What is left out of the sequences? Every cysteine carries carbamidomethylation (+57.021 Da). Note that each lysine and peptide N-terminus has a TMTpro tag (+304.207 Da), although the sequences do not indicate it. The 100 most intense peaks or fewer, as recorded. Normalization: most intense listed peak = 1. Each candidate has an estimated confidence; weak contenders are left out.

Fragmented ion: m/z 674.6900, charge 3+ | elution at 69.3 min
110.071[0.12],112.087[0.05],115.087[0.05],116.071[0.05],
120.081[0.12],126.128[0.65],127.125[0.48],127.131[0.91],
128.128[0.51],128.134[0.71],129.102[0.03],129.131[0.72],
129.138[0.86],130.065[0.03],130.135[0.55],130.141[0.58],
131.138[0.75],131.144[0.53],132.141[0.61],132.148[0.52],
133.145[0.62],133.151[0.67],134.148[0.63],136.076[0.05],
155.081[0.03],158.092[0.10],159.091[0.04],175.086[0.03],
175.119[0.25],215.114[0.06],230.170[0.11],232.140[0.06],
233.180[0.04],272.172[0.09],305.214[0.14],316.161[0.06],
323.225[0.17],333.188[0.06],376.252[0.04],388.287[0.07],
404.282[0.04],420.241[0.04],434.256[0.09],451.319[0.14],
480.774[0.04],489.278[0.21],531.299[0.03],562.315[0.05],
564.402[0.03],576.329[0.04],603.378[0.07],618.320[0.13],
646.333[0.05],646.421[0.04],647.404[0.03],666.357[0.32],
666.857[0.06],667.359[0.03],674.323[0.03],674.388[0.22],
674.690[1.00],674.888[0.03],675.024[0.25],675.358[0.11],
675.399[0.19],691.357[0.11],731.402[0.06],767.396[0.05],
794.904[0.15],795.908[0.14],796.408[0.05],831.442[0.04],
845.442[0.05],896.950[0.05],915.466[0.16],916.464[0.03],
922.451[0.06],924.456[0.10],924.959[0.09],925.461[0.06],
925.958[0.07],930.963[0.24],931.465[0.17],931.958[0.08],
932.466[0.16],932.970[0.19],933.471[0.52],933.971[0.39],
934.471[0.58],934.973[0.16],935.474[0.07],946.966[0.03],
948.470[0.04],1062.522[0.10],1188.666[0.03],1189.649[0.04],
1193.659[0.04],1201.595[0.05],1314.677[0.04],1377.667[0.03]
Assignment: EQELREW[Oxidation]IEGVTGR, fairly high, 90%
Modifications: oxidation on W7 | Calculated mass: 2021.0503 Da | Intensity explained: 78% | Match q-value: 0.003 | Source protein: Calponin-1 (CNN1, P51911) | Position in protein: 31-44 | Protein's organism: Homo sapiens | Residues whose order the peaks leave open: L4-R5, G10-V11
Peak assignments: 112.087 -> imm. R-NH3; 126.128 -> tag reporter; 127.125 -> tag reporter; 127.131 -> tag reporter; 128.128 -> tag reporter; 128.134 -> tag reporter; 129.131 -> tag reporter; 129.138 -> tag reporter; 130.135 -> tag reporter; 130.141 -> tag reporter; 131.138 -> tag reporter; 131.144 -> tag reporter; 132.141 -> tag reporter; 132.148 -> tag reporter; 133.145 -> tag reporter; 133.151 -> tag reporter; 134.148 -> tag reporter; 158.092 -> y1-NH3; 159.091 -> imm. W; 175.119 -> y1; 215.114 -> y2-NH3; 232.140 -> y2; 305.214 -> whole tag; 316.161 -> y3-NH3; 333.188 -> y3; 434.256 -> b1; 480.774 -> b5++; 489.278 -> y5; 562.315 -> b2; 618.320 -> y6; 646.333 -> b7++; 666.357 -> y11++; 666.857 -> y11++ 13C; 667.359 -> y11++ 13C2; 674.690 -> precursor+++; 675.024 -> precursor+++ 13C; 675.358 -> precursor+++ 13C2; 691.357 -> b3; 731.402 -> y7; 767.396 -> b9++; 794.904 -> y13++; 845.442 -> b11++; 915.466 -> y8-H2O; 916.464 -> y8-H2O 13C; 933.471 -> y8; 934.471 -> y8 13C; 935.474 -> y8 13C2; 1062.522 -> y9; 1201.595 -> y10-NH3; 1314.677 -> y11-NH3

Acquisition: The biological material was derived from Homo sapiens. Protease: trypsin. Data were collected with HCD fragmentation on Orbitrap Exploris 480.